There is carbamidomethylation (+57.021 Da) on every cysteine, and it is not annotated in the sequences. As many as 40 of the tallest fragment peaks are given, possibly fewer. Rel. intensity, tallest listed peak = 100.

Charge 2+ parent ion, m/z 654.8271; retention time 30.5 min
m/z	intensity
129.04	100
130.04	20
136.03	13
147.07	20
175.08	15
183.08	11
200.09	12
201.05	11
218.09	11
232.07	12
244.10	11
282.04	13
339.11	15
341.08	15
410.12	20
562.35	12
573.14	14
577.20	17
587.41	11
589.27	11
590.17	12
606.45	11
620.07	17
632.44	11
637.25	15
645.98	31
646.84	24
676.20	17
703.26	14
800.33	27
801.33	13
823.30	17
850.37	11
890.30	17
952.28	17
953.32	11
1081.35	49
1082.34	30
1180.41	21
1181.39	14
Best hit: KVEEFVESEGR
Estimated probability: 99%
Monoisotopic mass: 1307.6357 Da
Precursor error: +3.0 ppm
Matched intensity: 37%
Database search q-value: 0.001
Protein match: methylmalonyl-CoA mutase (A0A913XP54)
Location: 598-608
Observed mass: 1307.640 Da
Residues whose order the peaks leave open: E7-E9
Fragment annotation:
mz,ion
175.08,y_1
200.09,a_2
232.07,y_2
339.11,b_3-H2O
577.20,y_5
645.98,precursor-H2O^2
676.20,y_6
823.30,y_7
952.28,y_8
953.32,y_8 isotope
1081.35,y_9
1082.34,y_9 isotope
1180.41,y_10
1181.39,y_10 isotope

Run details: The sample under study is from Exaiptasia diaphana. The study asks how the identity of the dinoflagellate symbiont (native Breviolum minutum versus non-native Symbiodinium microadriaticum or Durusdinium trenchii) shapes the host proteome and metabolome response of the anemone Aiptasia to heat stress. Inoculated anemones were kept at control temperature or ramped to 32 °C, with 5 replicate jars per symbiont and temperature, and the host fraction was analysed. Experimental condition: material: host tissue fraction (symbionts removed). The protease used was trypsin. The spectra come from Orbitrap Fusion Lumos, and fragmentation was by HCD. Low-resolution MS/MS; allow 0.5 m/z on fragment masses.